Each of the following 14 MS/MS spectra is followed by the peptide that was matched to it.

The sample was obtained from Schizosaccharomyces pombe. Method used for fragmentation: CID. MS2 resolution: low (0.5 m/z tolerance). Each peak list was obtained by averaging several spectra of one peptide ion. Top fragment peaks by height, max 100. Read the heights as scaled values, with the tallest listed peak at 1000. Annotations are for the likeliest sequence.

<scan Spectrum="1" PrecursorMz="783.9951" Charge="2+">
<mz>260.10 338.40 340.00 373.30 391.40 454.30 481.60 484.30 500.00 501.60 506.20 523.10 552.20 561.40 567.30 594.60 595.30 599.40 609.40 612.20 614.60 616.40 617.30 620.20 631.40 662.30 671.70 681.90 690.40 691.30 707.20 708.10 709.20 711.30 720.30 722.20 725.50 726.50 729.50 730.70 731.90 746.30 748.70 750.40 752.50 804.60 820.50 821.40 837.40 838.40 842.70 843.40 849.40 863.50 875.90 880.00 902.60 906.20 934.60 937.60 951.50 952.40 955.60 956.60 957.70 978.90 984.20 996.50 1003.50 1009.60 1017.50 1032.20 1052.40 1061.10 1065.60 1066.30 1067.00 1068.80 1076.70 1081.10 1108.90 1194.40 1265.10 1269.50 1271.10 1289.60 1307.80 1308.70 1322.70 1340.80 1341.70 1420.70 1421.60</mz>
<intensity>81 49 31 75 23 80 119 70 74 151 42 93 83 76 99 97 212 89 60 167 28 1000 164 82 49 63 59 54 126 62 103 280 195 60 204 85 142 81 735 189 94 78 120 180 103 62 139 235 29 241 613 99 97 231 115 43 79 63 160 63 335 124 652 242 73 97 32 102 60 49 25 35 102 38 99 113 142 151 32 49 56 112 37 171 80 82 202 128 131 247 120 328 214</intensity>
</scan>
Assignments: 260.10 y2 +LK; 373.30 y3 +I; 616.40 y5 +DQ; 729.50 y6 +L; 842.70 y7 +L; 955.60 y8 +L; 1068.80 y9 +L; 1340.80 y12 +ASN; 612.20 b6; 725.50 b7 +L; 838.40 b8 +L; 951.50 b9 +L; 1307.80 b12 +DQI; 1420.70 b13 +L; 484.30 y4-NH3; 599.40 y5-NH3; 937.60 y8-H2O; 1322.70 y12-H2O; 595.30 b6-NH3; 820.50 b8-H2O; 821.40 b8-NH3; 934.60 b9-NH3; 617.30 y5 13C; 726.50 b7 13C; 952.40 b9 13C; 956.60 y8 13C; 1308.70 b12 13C; 1341.70 y12 13C; 1421.60 b13 13C
Best hit: LIASNLLLLDQILK
Probability: 99%
Modifications: none
Source protein: Conserved oligomeric Golgi complex subunit 2 (cog2, O59705)

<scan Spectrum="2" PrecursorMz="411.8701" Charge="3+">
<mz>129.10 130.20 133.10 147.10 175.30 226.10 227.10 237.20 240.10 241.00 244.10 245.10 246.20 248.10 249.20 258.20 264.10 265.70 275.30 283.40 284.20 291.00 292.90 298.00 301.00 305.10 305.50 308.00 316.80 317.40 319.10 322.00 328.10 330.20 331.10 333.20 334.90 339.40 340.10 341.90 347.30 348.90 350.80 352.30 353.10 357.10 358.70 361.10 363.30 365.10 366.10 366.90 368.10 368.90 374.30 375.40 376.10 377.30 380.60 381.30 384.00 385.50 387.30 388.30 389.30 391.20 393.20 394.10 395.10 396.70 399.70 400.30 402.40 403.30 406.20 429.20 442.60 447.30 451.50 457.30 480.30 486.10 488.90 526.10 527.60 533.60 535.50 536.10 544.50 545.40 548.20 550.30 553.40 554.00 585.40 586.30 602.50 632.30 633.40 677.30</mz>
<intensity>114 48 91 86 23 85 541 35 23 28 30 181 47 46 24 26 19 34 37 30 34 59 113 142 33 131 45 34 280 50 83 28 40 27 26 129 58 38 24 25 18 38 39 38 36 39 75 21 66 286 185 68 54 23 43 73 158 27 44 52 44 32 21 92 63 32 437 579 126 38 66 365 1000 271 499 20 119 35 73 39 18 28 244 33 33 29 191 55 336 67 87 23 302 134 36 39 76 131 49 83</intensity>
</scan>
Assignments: 147.10 y1 +K; 333.20 y3 +GE; 632.30 y6 +PSD; 316.80 y6++; 488.90 y9++ +SEK; 553.40 y10++ +E; 394.10 b7++; 544.50 b10++ +DGE; 129.10 y1-H2O; 292.90 b5-H2O++; 535.50 b10-H2O++ or y5; 406.20 parent-H2O+++; 633.40 y6 13C
Best hit: KESEKPSDGEK
Probability: 99%
Modifications: none
Source protein: Uncharacterized protein C11C11.06c (SPBC11C11.06c, Q10195)

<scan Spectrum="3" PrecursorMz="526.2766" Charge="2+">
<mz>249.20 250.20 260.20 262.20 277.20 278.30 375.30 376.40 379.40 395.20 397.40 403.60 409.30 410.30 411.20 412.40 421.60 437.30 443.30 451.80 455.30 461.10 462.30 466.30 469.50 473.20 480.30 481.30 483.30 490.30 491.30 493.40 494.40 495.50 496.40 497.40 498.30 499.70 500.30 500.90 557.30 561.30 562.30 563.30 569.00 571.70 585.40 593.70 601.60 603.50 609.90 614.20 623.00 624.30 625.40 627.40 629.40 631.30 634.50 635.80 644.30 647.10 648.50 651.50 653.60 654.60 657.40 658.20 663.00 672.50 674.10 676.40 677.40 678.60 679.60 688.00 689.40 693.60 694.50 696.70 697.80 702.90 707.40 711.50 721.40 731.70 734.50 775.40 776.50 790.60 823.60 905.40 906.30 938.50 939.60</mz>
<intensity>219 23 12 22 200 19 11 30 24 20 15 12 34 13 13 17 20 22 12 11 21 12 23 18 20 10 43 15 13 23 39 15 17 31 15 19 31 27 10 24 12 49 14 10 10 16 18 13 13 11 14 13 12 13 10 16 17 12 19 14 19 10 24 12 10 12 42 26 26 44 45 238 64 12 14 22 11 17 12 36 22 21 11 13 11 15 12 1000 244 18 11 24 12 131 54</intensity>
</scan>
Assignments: 262.20 y2 +DK; 561.30 y4 +WI; 676.40 y5 +D; 775.40 y6 +V; 938.50 y7 +Y; 277.20 b2 +IY; 376.40 b3 +V; 491.30 b4 +D; 677.40 b5 +W; 905.40 b7 +ID; 249.20 a2; 562.30 y4 13C; 678.60 b5 13C; 776.50 y6 13C; 906.30 b7 13C; 939.60 y7 13C
Best hit: IYVDWIDK
Probability: 99%
Modifications: none
Source protein: Ubiquinone biosynthesis protein coq4, mitochondrial (coq4, O94453)

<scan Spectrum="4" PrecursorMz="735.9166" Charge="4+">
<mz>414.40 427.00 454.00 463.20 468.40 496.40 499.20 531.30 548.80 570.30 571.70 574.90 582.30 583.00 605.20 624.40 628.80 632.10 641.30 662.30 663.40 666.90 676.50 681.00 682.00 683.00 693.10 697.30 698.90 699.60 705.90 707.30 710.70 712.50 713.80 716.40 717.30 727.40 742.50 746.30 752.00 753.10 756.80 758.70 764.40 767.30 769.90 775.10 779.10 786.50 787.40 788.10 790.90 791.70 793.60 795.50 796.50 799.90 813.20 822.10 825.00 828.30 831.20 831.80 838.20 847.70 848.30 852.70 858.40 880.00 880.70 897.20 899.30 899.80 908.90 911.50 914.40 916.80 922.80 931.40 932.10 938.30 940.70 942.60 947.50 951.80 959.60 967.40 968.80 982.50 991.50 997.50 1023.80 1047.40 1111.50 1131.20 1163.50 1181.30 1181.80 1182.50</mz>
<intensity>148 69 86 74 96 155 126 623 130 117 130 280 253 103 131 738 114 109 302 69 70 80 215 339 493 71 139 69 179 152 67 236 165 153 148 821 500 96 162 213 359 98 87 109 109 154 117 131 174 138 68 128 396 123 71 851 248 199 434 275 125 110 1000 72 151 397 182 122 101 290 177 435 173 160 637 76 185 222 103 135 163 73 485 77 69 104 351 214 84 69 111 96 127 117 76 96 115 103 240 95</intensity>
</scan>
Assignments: 624.40 y11++; 681.00 y12++ +L; 716.40 y13++ +A; 752.00 y14++ +A; 795.50 y15++ +S; 831.20 y16++ +A; 880.70 y17++ +V; 959.60 y19++ +SA; 1181.80 b12; 676.50 b14++ +VA; 790.90 b17++ +SAA; 847.70 b18++ +L; 897.20 b19++ +V; 940.70 b20++ +S; 414.40 y4 or y7++
Best hit: ILTTGIVDPISAVASAALVSAYHLYPVAK
Probability: 99%
Modifications: none
Source protein: Probable coatomer subunit gamma (sec21, P87140)

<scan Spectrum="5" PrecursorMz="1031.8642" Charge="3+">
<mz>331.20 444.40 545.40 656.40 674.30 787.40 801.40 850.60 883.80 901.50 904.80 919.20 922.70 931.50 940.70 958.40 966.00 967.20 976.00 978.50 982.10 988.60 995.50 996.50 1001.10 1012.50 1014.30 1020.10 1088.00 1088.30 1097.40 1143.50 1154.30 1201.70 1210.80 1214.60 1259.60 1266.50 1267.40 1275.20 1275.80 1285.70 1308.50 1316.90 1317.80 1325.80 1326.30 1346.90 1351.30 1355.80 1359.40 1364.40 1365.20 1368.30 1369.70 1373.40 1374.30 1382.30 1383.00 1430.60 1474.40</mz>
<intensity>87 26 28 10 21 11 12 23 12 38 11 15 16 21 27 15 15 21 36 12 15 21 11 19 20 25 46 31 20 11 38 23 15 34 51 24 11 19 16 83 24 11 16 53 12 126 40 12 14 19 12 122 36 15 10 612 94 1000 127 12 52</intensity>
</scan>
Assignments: 331.20 y3 +PSK; 444.40 y4 +L; 545.40 y5 +T; 674.30 y6 +E; 901.50 y8 +NI; 1143.50 y10 +LE; 1214.60 y11 +A; 1383.00 y25++; 940.70 b17++; 976.00 b18++ +A; 1210.80 b22++; 1275.20 b23++ +E; 1325.80 b24++ +T; 1382.30 b25++ +L; 1474.40 b27++ +PS; 1012.50 y9-H2O; 931.50 b17-H2O++; 967.20 b18-H2O++; 1088.00 b20-H2O++; 1316.90 b24-H2O++; 1373.40 b25-H2O++
Best hit: LNTGVLHFYSPVYDTTAALENIETLPSK
Probability: 90%
Modifications: none
Source protein: Sulfite reductase [NADPH] subunit beta (sir1, Q1K9C2)

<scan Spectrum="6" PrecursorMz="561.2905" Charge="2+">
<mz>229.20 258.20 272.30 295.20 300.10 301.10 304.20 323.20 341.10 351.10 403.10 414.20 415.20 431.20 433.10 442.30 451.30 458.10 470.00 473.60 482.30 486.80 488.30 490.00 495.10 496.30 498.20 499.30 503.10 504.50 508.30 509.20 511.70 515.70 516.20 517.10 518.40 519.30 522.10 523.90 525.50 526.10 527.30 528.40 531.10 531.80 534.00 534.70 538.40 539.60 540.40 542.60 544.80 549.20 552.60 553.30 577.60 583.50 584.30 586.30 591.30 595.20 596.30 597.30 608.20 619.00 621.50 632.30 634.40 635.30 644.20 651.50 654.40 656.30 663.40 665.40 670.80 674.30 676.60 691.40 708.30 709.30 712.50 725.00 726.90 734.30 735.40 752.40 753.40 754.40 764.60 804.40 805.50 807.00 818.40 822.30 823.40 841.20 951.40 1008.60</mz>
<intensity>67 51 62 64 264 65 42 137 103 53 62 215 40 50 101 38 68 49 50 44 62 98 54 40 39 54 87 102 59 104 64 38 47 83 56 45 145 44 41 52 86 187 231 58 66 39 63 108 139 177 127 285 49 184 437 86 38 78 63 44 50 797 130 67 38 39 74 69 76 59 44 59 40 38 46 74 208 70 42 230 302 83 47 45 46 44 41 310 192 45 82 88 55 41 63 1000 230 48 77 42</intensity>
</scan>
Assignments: 304.20 y2 +ER; 451.30 y3 +F; 595.20 y5 +GS; 708.30 y6 +L; 822.30 y7 +N; 300.10 b2 +IW; 414.20 b3 +N; 527.30 b4 +L; 584.30 b5 +G; 818.40 b7 +SF; 433.10 y3-H2O; 552.60 parent-H2O++; 415.20 b3 13C; 528.40 b4 13C; 596.30 y5 13C; 709.30 y6 13C; 823.40 y7 13C
Best hit: IWNLGSFER
Probability: 99%
Modifications: none
Source protein: DNA-directed RNA polymerase III subunit rpc4 (rpc53, O74857)

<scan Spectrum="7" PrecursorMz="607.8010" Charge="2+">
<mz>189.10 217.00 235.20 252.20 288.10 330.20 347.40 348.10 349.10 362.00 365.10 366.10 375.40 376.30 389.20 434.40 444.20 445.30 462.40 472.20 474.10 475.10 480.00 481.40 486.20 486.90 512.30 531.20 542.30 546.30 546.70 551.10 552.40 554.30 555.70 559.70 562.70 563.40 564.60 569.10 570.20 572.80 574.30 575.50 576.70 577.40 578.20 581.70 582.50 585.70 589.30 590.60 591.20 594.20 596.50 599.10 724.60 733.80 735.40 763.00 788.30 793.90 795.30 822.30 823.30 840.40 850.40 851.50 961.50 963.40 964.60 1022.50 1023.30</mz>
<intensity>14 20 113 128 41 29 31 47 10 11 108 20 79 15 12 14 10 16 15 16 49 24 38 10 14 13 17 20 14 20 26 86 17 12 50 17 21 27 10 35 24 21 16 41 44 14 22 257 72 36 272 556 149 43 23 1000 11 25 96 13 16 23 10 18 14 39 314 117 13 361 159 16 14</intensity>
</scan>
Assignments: 288.10 y2 +LR; 375.40 y3 +S; 474.10 y4 +V; 575.50 y5 +T; 735.40 y6 +C[Carbamidomethyl]; 850.40 y7 +D; 963.40 y8 +L; 551.10 y9++ +H; 252.20 b2 +NH; 365.10 b3 +L; 840.40 b7; 235.20 b2-NH3; 348.10 b3-NH3; 599.10 parent-H2O++; 366.10 b3 13C; 376.30 y3 13C; 851.50 y7 13C; 964.60 y8 13C
Best hit: NHLDC[Carbamidomethyl]TVSLR
Probability: 99%
Modifications: carbamidomethylation on C5
Source protein: Intermembrane lipid transfer protein vps1302 (vps1302, O42926)

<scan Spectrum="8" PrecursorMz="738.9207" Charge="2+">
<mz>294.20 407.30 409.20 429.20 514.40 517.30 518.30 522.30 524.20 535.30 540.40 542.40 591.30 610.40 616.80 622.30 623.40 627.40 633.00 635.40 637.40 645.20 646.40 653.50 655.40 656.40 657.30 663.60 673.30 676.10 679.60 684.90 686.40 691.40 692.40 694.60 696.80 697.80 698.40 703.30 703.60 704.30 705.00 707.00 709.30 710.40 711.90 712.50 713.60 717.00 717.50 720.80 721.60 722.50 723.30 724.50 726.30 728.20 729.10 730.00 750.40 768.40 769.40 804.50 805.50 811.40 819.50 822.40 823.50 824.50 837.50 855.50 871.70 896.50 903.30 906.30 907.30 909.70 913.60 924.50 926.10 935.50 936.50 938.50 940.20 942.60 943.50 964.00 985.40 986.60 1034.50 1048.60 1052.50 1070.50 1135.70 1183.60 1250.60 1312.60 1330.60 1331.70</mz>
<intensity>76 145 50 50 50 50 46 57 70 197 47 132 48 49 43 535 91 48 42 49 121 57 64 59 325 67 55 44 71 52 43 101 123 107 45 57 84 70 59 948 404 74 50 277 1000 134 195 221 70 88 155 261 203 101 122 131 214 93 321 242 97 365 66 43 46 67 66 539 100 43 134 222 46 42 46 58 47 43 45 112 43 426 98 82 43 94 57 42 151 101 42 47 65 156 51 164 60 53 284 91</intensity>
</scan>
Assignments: 294.20 y2 +M[Oxidation]K; 407.30 y3 +I; 535.30 y4 +Q; 622.30 y5 +S; 709.30 y6 +S; 822.40 y7 +I; 935.50 y8 +L; 1048.60 y9 +L; 1135.70 y10 +S; 1250.60 y11 +D; 429.20 b4; 542.40 b5 +L; 655.40 b6 +L; 768.40 b7 +I; 855.50 b8 +S; 942.60 b9 +S; 1070.50 b10 +Q; 1183.60 b11 +I; 1330.60 b12 +M[Oxidation]; 517.30 y4-H2O; 524.20 b5-H2O; 637.40 b6-H2O; 750.40 b7-H2O; 837.50 b8-H2O; 924.50 b9-H2O; 1052.50 b10-H2O; 1312.60 b12-H2O; 627.40 a6; 623.40 y5 13C; 656.40 b6 13C; 710.40 y6 13C; 769.40 b7 13C; 823.50 y7 13C; 936.50 y8 13C; 943.50 b9 13C; 1331.70 b12 13C
Best hit: LLDSLLISSQIM[Oxidation]K
Probability: 99%
Modifications: oxidation on M12
Source protein: Eukaryotic translation initiation factor 3 subunit H (eif3h, Q9UT48)

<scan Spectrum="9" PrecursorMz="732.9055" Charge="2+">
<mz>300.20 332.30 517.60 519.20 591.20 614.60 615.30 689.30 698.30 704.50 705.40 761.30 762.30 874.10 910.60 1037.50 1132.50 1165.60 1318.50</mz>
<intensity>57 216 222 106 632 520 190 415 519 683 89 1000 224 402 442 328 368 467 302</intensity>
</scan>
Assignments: 614.60 y5; 761.30 y6 +F; 874.10 y7 +I; 1037.50 y8 +Y; 519.20 y8++; 1165.60 y9 +Q; 300.20 b2 +LW; 591.20 b4 +QY; 704.50 b5 +I; 1132.50 b9; 1318.50 b10 +W; 705.40 b5 13C; 762.30 y6 13C
Best hit: LWQYIFPLAWK
Probability: 99%
Modifications: none
Source protein: SAGA complex/NuA4 acetyltransferase complex subunit Tra1 (tra1, Q9HFE8)

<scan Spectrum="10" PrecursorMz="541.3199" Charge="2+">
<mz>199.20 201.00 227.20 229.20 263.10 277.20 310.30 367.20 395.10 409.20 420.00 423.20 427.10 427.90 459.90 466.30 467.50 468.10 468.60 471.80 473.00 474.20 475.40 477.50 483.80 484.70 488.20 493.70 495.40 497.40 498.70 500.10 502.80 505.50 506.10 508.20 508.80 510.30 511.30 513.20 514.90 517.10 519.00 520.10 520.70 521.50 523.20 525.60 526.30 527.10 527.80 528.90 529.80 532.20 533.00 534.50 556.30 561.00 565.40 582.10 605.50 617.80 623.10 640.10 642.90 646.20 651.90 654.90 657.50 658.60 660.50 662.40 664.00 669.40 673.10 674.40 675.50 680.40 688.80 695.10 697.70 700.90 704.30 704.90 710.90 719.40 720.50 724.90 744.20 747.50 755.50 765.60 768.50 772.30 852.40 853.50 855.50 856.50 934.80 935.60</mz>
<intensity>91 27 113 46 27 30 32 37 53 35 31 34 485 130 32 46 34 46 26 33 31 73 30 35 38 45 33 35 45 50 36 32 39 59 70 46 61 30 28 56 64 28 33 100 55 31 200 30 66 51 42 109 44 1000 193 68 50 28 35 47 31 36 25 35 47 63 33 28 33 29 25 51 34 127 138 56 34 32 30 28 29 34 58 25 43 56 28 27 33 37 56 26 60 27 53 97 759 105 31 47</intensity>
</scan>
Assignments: 310.30 y2 +YK; 409.20 y3 +V; 556.30 y4 +M[Oxidation]; 669.40 y5 +L; 768.50 y6 +V; 855.50 y7 +S; 227.20 b2 +IL; 526.30 b5 +SVL; 935.60 b8 +M[Oxidation]VY; 199.20 a2; 532.20 parent-H2O++; 856.50 y7 13C
Best hit: ILSVLM[Oxidation]VYK
Probability: 99%
Modifications: oxidation on M6
Source protein: Uncharacterized protein C18B11.11 (SPAC18B11.11, Q09716)

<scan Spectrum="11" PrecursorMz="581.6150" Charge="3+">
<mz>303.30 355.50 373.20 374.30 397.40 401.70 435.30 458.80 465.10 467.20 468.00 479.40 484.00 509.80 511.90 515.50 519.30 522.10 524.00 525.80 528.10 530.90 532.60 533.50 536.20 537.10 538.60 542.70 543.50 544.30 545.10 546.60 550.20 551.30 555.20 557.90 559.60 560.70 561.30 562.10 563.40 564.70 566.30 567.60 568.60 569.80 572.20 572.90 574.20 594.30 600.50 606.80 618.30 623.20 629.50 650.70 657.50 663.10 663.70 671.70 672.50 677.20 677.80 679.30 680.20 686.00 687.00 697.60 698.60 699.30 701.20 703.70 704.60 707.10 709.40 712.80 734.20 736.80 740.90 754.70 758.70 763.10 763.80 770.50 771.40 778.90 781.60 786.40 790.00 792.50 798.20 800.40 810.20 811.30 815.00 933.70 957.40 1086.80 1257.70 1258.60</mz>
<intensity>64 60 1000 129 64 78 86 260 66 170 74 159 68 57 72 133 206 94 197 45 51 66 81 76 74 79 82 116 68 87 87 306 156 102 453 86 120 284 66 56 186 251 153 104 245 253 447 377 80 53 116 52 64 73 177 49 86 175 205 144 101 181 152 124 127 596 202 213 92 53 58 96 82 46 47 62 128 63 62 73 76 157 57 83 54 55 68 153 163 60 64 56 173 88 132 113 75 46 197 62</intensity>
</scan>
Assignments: 373.20 y3 +PEK; 657.50 y6 +NGI; 786.40 y7 +E; 467.20 y8++ +M[Oxidation]; 524.00 y9++ +I; 435.30 b4; 550.20 b5 +D; 957.40 b8 +FIM[Oxidation]; 479.40 b8++; 1257.70 b11 +ENG; 629.50 b11++; 686.00 b12++ +I; 679.30 b6-H2O; 792.50 b7-H2O; 790.00 b14-H2O++; 374.30 y3 13C; 1258.60 b11 13C
Best hit: ISAYDFIM[Oxidation]ENGIPEK
Probability: 99%
Modifications: oxidation on M8
Source protein: Phosphoribosylaminoimidazole-succinocarboxamide synthase (ade7, Q9UUB4)

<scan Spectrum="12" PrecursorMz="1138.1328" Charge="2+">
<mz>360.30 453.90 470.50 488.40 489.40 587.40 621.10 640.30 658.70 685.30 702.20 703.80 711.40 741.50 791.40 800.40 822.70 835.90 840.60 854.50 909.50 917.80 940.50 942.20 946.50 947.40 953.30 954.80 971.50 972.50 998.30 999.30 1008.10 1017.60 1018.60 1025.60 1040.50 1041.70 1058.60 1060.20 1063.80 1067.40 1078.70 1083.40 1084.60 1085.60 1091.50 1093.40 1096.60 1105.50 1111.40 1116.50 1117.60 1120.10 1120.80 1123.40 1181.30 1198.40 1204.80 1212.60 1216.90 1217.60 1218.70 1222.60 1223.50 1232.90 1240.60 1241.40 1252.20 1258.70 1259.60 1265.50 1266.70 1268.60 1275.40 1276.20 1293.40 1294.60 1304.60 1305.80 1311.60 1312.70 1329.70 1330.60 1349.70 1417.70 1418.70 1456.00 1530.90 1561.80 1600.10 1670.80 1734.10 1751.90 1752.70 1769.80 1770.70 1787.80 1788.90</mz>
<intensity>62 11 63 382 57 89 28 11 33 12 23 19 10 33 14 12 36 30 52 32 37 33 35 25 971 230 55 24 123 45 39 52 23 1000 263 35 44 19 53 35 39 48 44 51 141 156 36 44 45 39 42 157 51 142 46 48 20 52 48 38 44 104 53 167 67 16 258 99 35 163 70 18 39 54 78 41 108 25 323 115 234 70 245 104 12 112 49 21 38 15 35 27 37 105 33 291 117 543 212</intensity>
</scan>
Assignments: 488.40 y4; 587.40 y5 +V; 702.20 y6 +D; 946.50 y8 +PF; 1017.60 y9 +A; 1116.50 y10 +V; 1217.60 y11 +T; 1304.60 y12 +S; 1417.70 y13 +I; 1530.90 y14 +L; 971.50 b10; 1058.60 b11 +S; 1258.70 b13 +TV; 1329.70 b14 +A; 1787.80 b18; 685.30 y6-NH3; 640.30 b7-H2O; 1040.50 b11-H2O; 1240.60 b13-H2O; 1311.60 b14-H2O; 1670.80 b17-H2O; 1769.80 b18-H2O; 489.40 y4 13C; 947.40 y8 13C; 972.50 b10 13C; 1018.60 y9 13C; 1041.70 b11-H2O 13C; 1117.60 y10 13C; 1218.70 y11 13C; 1241.40 b13-H2O 13C; 1259.60 b13 13C; 1312.70 b14-H2O 13C; 1330.60 b14 13C; 1418.70 y13 13C; 1770.70 b18-H2O 13C
Best hit: LLVSGSTSLISTVAPFDVPPFK
Probability: 99%
Modifications: none
Source protein: V-type proton ATPase subunit C (vma5, Q9HDW6)

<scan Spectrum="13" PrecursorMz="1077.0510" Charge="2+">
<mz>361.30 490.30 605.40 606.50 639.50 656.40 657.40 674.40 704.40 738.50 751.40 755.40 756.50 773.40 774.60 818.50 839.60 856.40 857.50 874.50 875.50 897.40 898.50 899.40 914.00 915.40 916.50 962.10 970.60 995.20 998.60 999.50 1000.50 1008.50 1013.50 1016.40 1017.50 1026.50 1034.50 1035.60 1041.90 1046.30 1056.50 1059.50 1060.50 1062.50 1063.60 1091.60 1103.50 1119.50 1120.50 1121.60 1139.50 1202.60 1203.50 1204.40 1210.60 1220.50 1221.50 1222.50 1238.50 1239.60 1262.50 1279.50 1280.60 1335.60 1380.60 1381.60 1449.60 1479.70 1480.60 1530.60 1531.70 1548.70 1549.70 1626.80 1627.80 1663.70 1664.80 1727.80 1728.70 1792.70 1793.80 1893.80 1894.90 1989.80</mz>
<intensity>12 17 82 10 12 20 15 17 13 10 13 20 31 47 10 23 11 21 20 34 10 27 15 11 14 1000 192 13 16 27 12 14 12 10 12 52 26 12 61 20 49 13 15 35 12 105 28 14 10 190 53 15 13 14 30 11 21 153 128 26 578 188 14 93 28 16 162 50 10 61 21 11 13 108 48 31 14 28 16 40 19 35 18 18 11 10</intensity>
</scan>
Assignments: 605.40 y5; 818.50 y7 +NV; 915.40 y8 +P; 1062.50 y9 +F; 1119.50 y10 +G; 1279.50 y11 +C[Carbamidomethyl]; 1380.60 y12 +T; 1479.70 y13 +V; 1626.80 y14 +F; 1727.80 y15 +T; 773.40 b7; 874.50 b8 +T; 1034.50 b9 +C[Carbamidomethyl]; 1238.50 b11 +GF; 1335.60 b12 +P; 1548.70 b14 +NV; 1663.70 b15 +D; 1792.70 b16 +E; 897.40 y8-H2O; 656.40 b6-H2O; 756.50 b7-NH3; 856.40 b8-H2O; 1016.40 b9-H2O; 1220.50 b11-H2O; 1210.60 a11; 606.50 y5 13C; 774.60 b7 13C; 875.50 b8 13C; 916.50 y8 13C; 1035.60 b9 13C; 1120.50 y10 13C; 1239.60 b11 13C; 1280.60 y11 13C; 1381.60 y12 13C; 1480.60 y13 13C; 1549.70 b14 13C; 1627.80 y14 13C; 1664.80 b15 13C; 1728.70 y15 13C; 1793.80 b16 13C
Best hit: NVLVTFVTC[Carbamidomethyl]GFPNVDETIK
Probability: 99%
Modifications: carbamidomethylation on C9
Source protein: Tryptophan synthase (trp2, O13831)

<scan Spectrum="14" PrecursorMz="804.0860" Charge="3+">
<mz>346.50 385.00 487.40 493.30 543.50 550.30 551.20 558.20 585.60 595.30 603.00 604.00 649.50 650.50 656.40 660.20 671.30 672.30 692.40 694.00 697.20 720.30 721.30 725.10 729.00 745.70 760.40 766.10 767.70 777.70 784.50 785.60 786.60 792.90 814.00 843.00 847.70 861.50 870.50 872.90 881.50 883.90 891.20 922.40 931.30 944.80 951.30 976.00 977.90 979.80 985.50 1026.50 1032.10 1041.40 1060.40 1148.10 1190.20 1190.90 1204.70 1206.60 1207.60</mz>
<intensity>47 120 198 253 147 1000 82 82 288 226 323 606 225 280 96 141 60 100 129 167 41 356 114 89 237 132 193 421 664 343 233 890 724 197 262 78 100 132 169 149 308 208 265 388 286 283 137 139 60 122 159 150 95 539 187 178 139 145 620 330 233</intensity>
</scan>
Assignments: 493.30 y4; 550.30 y5 +G; 720.30 y7 +AV; 1206.60 y11; 604.00 y11++; 785.60 y14++ +SYI; 814.00 y15++ +G; 870.50 y16++ +L; 1041.40 y19++ +LQT; 671.30 b6; 784.50 b7 +L; 1204.70 b11; 603.00 b11++; 725.10 b13++ +PF; 881.50 b16++ +EIA; 931.30 b17++ +V; 861.50 y16-H2O++; 551.20 y5 13C; 721.30 y7 13C; 1207.60 y11 13C
Best hit: NTLLQTLGSYIPFEIAVGM[Oxidation]NGR
Probability: 99%
Modifications: oxidation on M19
Source protein: Exosome complex component rrp40 (rrp40, O13903)